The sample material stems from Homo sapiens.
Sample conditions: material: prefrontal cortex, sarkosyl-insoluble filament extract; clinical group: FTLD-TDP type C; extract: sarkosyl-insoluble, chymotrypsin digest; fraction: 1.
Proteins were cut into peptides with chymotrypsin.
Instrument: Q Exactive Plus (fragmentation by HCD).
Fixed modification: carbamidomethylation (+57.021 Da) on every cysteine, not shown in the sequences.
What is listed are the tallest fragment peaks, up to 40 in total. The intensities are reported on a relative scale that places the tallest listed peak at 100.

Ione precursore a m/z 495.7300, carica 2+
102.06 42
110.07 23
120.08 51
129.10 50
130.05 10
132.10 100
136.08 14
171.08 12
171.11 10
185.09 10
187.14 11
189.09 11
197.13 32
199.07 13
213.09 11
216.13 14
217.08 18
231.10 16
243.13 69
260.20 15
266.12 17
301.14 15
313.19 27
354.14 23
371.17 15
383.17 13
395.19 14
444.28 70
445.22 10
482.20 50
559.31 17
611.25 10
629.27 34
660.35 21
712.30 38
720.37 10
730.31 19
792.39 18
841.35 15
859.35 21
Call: TDHQFTEL
Confidence in the match: firm, 99%
Mods: none
Molecular formula: C43H63N11O16
Calculated mass: 989.4454 Da
Error: +0.0 ppm
Explained intensity: 59%
Bond coverage: 6 of 7
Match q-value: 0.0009
Protein: Citrate synthase, mitochondrial (CS, O75390)
Residues: 247-254
Organism: Homo sapiens
Observed mass: 989.445 Da
Order not shown by the fragments: T1-D2
Assignments: 102.06 = immonium E, 110.07 = immonium H, 120.08 = immonium F, 132.10 = y1, 189.09 = a2, 199.07 = b2-H2O, 213.09 = internal-TE-H2O, 217.08 = b2, 231.10 = internal-TE, 243.13 = y2-H2O, 266.12 = internal-HQ, 354.14 = b3, 482.20 = b4, 611.25 = b5-H2O, 629.27 = b5, 712.30 = b6-H2O, 730.31 = b6, 841.35 = b7-H2O, 859.35 = b7